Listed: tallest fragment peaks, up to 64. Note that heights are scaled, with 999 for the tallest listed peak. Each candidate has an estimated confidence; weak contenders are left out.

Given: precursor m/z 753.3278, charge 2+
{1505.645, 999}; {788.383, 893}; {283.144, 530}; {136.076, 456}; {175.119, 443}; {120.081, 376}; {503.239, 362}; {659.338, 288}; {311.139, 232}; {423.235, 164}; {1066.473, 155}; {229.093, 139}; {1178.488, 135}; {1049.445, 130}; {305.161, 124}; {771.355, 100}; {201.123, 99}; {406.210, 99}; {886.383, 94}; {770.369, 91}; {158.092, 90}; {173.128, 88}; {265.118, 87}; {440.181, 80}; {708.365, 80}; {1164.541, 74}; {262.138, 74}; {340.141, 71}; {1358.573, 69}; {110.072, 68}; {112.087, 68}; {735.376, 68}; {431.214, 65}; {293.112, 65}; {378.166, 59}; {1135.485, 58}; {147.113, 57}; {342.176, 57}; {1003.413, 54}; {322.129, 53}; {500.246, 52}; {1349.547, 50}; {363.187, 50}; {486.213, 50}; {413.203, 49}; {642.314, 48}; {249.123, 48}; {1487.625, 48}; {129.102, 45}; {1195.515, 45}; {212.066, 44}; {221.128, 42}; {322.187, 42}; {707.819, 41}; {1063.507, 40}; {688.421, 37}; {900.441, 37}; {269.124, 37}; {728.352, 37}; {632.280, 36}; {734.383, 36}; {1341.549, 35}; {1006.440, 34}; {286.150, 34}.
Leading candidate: FYEYDERPAC(+57.02)R (99%)
Mods: carbamidomethylation on C10
Formula: C66H92N18O21S
Precursor mass error: +0.4 ppm
Explained intensity: 72%
Measured neutral mass: 1504.641 Da
Fragment assignments:
1505.645 p
788.383 y6
283.144 a2
136.076 imm. Y
175.119 y1
120.081 imm. F
503.239 y4
659.338 y5
311.139 b2
1066.473 y8
1178.488 y9-NH3
1049.445 y8-NH3
771.355 y6-NH3
886.383 y7-NH3
770.369 y6-H2O
158.092 y1-NH3
265.118 internal YE-CO
440.181 b3
1358.573 y10
112.087 imm. R-NH3
293.112 internal YE
1003.413 b7
486.213 y4-NH3
642.314 y5-NH3
1195.515 y9
1341.549 y10-NH3
286.150 internal ER

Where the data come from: Organisms in this study: Spodoptera frugiperda and Trichoplusia ni. Sample conditions: strain: Sf21; material: cells; extract: tryptic peptides, high pH reversed-phase prefractionated; method: MaxQuant Andromeda peak list, HCD FTMS. Digested with trypsin. Peaks come from MaxQuant's processed lists, in which most multiply charged fragments are given as 1+.